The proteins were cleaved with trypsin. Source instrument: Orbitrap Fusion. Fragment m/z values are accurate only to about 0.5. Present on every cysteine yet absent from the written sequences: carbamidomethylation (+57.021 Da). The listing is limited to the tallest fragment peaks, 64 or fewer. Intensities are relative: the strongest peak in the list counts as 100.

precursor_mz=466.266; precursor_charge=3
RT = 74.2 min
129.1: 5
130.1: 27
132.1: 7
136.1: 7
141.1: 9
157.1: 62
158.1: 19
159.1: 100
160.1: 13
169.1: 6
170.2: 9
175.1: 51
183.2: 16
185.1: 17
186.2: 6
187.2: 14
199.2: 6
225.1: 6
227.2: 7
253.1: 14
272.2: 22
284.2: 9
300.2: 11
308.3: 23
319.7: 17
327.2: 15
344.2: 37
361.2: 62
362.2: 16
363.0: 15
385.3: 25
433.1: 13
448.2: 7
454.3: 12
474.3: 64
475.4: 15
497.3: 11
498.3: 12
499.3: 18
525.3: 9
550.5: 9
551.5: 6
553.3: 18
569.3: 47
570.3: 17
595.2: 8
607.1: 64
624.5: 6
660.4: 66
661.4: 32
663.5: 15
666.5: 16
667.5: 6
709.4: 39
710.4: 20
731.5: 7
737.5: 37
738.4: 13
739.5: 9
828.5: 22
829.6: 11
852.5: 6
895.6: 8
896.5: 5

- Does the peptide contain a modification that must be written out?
  No modification to report.

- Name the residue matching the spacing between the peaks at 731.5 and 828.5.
  The observed gap, 97.0, agrees with the residue mass of proline (P), 97.1.

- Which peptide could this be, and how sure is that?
  ALLRDPAWIWR
Match confidence: almost certain

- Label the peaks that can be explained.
  157.1 y1-18 or a2
159.1 Imm-W
175.1 y1
185.1 b2
344.2 y2-17
361.2 y2
362.2 y2 isotope
454.3 b4
474.3 y3
475.4 y3 isotope
550.5 y8(2+)
569.3 b5
570.3 b5 isotope
607.1 y9(2+)
660.4 y4
661.4 y4 isotope
663.5 y10(2+)
666.5 b6
667.5 b6 isotope
731.5 y5
737.5 b7
738.4 b7 isotope
828.5 y6
829.6 y6 isotope

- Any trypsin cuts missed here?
  Cleavage was missed after R4, for a total of 1.

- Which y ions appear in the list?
  y1, y2, y3, y4, y5, y6, y8, y9 and y10.

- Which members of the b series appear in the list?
  b2, b4, b5, b6 and b7.